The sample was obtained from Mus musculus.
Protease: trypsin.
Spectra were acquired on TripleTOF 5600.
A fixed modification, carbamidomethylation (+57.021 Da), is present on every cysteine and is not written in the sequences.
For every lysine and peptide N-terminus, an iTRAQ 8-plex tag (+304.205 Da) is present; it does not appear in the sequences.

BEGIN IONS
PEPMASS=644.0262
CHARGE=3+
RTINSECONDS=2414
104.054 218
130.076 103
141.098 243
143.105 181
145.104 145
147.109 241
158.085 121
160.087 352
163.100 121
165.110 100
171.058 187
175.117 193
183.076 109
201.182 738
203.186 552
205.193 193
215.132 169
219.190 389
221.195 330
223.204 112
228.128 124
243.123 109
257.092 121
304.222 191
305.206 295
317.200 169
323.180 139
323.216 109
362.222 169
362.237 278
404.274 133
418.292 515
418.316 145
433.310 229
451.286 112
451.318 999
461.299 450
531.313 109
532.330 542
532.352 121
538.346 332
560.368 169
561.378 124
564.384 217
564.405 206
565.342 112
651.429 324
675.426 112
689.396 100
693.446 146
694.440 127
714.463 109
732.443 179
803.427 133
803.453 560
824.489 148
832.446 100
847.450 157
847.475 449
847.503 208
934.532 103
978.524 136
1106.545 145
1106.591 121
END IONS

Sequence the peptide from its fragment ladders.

The precursor ion (m/z 644.0262, charge 3+) has a neutral mass of 1929.057 Da.

Beginning at water plus a proton (19.018), read the y ions from the C-terminus:
y1 451.318: +432.300 = K(+304.21)
y2 564.405: +113.087 = L/I
y3 693.446: +129.041 = E
y4 824.489: +131.043 = M
From the final y ion to the whole peptide (MH+): 1105.58 = a gap that this step does not resolve

b ladder, read from the N-terminal end, beginning with a proton (1.007):
b1 418.292: +417.285 = L/I with the terminal +304.21
b2 532.330: +114.038 = N
b4 732.443: +200.113 = a gap, perhaps L/I + S, or T + V
b5 847.475: +115.032 = D
b6 978.524: +131.049 = M
b7 1106.591: +128.067 = Q

Sequence with mass gaps: LN{200.113}DMQMELK. I and L are not distinguished.

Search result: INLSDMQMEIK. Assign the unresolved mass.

- LS: calculated 200.116, observed 200.113
The whole peptide comes to 1929.052 Da, against 1929.057 measured.

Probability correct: 99%
Peak identities:
451.318: y1
532.330: b2
418.292: b1
847.475: b5
433.310: y1-H2O
104.054: imm(M)
564.405: y2
732.443: b4
824.489: y4
693.446: y3
978.524: b6
1106.591: b7
675.426: y3-H2O
934.532: y5-H2O